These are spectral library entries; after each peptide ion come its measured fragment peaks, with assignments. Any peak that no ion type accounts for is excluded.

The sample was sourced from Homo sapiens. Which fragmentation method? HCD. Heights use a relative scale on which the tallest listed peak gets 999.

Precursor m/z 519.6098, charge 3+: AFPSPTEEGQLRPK
120.081	809	imm. F
129.103	49	y1-H2O
147.113	21	y1
157.098	273	PS-CO internal
167.082	21	PS-H2O internal
171.113	48	PT-CO internal
181.097	28	PT-H2O internal
185.092	193	PS internal
191.118	670	a2
199.108	50	PT internal
219.114	99	b2
226.157	17	y2-H2O
244.166	143	y2
310.141	23	PTE-H2O internal
328.151	63	PTE internal
400.268	75	y3
446.906	182	y12^3+
457.191	53	PTEE internal
478.763	19	y8^2+
512.238	26	PSPTE internal
513.356	88	y4
529.289	63	y9^2+
568.807	55	y10-H2O^2+
569.303	71	y10-NH3^2+
577.814	999	y10^2+
612.323	20	y11-H2O^2+
612.823	25	y11-NH3^2+
621.330	348	y11^2+
641.412	29	y5
660.844	74	y12-H2O^2+
669.855	504	y12^2+
698.434	248	y6
827.473	190	y7
956.517	166	y8
1057.567	164	y9
1154.626	181	y10
Certainty: secure

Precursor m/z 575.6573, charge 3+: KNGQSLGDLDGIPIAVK
129.103	314	y1-H2O
130.087	101	y1-NH3
147.113	159	y1
173.056	66	GD internal
173.129	89	SL-CO internal
183.113	48	SL-H2O internal
183.150	303	IP-CO internal
201.124	185	SL internal
211.145	226	IP internal
228.171	43	y2-H2O
229.119	138	DL internal
240.135	100	SLG-H2O internal
243.146	35	b2
246.182	119	y2
258.145	57	SLG internal
264.182	41	y5^2+
282.182	492	PIA internal
286.140	151	LGD internal
317.220	296	y3
373.173	36	SLGD internal
381.251	264	GIPI internal
401.168	56	GDLD internal
428.229	33	b4
430.304	51	y4
497.245	62	b5-H2O
515.262	100	b5
527.357	999	y5
610.332	33	b6-H2O
611.319	41	b6-NH3
628.346	84	b6
640.442	34	y6
685.365	34	b7
697.463	304	y7
782.382	46	b8-H2O
783.367	55	b8-NH3
800.390	300	b8
812.489	241	y8
1085.529	49	b11
Certainty: secure

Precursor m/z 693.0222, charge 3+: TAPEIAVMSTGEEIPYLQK
129.102	60	y1-H2O
130.086	25	y1-NH3
136.075	26	imm. Y
145.097	133	a2
147.113	113	y1
169.097	37	AP internal
173.092	86	b2
187.071	37	GE internal
233.128	56	PY-CO internal
257.160	26	y2-H2O
258.145	66	y2-NH3
261.122	70	PY internal
275.171	83	y2
316.114	70	GEE internal
340.187	94	PEI internal
388.256	85	y3
411.225	86	APEI internal
417.159	28	TGEE internal
502.268	59	PYLQ internal
510.293	127	PEIAV internal
551.320	66	y4
565.301	33	b6-H2O
641.337	109	PEIAVM internal
648.372	999	y5
664.369	86	b7-H2O
682.376	76	b7
761.456	150	y6
795.413	26	b8-H2O
890.497	101	y7
Certainty: secure